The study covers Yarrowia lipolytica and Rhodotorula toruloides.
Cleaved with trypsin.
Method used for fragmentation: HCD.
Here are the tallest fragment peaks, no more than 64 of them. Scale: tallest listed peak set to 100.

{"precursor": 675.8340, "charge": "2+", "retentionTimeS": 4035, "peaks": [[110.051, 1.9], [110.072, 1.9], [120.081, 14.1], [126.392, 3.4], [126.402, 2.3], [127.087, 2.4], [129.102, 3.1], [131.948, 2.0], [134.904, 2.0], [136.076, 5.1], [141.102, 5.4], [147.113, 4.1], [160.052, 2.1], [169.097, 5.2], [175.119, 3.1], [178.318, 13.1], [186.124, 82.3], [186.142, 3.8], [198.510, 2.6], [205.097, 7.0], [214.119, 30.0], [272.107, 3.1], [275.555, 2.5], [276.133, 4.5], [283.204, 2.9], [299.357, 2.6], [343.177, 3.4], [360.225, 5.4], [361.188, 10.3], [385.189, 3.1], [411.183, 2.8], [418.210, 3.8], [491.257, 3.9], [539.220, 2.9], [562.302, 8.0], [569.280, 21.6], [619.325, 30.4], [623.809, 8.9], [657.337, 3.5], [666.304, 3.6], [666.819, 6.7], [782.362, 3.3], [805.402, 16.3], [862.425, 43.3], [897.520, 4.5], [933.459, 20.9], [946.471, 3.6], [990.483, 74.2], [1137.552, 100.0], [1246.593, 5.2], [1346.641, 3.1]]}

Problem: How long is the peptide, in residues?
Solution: Residue count: 14.

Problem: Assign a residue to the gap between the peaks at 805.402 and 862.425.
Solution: Between the peaks lies a gap of 57.023, matching glycine (G), for which the residue mass is 57.021.

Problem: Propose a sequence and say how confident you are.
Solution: NVFGAGWGAMGGVK
Probability: 99%

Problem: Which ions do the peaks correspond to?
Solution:
1137.552,y12
186.124,a2
990.483,y11
862.425,y9
619.325,y7
214.119,b2
569.280,y12^2+
933.459,y10
805.402,y8
120.081,immonium F
361.188,b3
562.302,y6
205.097,int FG
360.225,y4
276.133,int FGA
147.113,y1
418.210,b4
343.177,b3-H2O
129.102,y1-H2O

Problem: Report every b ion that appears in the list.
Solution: b2, b3 and b4.

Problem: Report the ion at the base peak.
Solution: The peak at m/z 1137.552 is assigned to y12, which represents the last 12 residues (FGAGWGAMGGVK), charge 1+.

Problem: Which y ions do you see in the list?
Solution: y1, y4, y6, y7, y8, y9, y10, y11 and y12.

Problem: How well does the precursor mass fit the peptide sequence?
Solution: Calculated m/z 675.8348 implies an error of -1.2 ppm.